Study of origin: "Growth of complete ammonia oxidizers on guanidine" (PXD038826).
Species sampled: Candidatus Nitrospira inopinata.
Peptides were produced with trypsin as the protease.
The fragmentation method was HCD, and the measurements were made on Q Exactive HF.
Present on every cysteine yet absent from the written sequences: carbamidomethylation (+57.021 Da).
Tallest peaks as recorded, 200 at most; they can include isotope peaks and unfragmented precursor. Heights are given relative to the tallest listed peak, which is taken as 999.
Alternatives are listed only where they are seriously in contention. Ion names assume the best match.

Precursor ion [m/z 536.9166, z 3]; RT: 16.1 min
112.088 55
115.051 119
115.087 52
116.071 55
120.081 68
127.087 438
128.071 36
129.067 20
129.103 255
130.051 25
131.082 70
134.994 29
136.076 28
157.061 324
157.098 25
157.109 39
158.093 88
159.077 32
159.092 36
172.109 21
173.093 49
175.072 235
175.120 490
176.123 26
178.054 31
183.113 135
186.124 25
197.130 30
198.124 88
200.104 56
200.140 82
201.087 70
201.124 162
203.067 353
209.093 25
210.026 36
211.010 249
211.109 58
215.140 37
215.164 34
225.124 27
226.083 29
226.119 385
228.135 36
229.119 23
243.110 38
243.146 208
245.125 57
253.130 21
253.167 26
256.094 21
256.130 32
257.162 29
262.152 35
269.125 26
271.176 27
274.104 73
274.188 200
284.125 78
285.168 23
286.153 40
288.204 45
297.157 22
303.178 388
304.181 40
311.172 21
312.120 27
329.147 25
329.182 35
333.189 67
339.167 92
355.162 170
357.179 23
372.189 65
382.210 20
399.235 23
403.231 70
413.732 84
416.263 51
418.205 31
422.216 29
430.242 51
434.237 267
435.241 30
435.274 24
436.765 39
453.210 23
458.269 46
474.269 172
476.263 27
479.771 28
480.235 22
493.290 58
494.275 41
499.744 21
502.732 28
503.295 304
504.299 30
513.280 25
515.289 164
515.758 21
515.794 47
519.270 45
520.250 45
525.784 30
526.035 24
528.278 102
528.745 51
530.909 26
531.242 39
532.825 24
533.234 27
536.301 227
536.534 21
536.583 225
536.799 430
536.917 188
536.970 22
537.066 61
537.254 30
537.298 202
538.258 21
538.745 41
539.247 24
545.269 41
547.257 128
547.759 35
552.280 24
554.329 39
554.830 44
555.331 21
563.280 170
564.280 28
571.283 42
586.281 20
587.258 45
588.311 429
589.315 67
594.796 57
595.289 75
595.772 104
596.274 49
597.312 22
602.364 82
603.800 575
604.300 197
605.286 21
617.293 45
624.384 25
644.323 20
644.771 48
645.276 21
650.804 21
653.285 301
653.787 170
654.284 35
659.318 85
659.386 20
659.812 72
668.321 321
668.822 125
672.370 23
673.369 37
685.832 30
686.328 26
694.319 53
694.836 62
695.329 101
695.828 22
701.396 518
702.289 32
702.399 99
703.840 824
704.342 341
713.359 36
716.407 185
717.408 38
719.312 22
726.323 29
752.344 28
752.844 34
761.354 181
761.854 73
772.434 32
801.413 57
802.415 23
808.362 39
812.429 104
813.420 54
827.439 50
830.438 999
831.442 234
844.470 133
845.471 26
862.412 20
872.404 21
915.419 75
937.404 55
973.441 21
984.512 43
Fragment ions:
175.12  y1 +R
262.15  y2 +S
333.19  y3 +A
434.24  y4 +T
563.28  y5 +E
694.32  y6 +M
808.36  y7 +N
937.40  y8 +E
547.26  y9++ +R
603.80  y10++ +L
668.32  y11++ +E
703.84  y12++ +A
761.35  y13++ +D
203.07  b2 +SD
274.10  b3 +A
915.42  b8
157.11  y1-H2O
158.09  y1-NH3
245.13  y2-NH3
545.27  y5-H2O
538.75  y9-NH3++
594.80  y10-H2O++
595.29  y10-NH3++
659.32  y11-H2O++
694.84  y12-H2O++
695.33  y12-NH3++
752.34  y13-H2O++
752.84  y13-NH3++
256.09  b3-H2O
175.07  a2
530.91  p-H2O+++
531.24  p-NH3+++
536.92  p+++
399.24  internal ELR
513.28  internal LREN
528.28  internal ELRE
112.09  immonium R-NH3
176.12  y1 13C
435.24  y4 13C
537.25  p+++ 13C
539.25  y9-NH3++ 13C
547.76  y9++ 13C
564.28  y5 13C
604.30  y10++ 13C
668.82  y11++ 13C
695.83  y12-NH3++ 13C
704.34  y12++ 13C
761.85  y13++ 13C
Peptide matches:
* SDAELRENMETASR (prob. 0.99)
Modified residues: none
Chemical formula: C62H105N21O27S
Error: +4.4 ppm
Share of listed intensity explained: 33%
Bond coverage: 13 of 13
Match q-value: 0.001
Protein: Pyruvate carboxylase, subunit A (pycA, A0A0S4KVI3)
Protein positions: 186-199
Organism: Candidatus Nitrospira
Measured neutral mass: 1607.728 Da
Order not fixed by the main ion series: none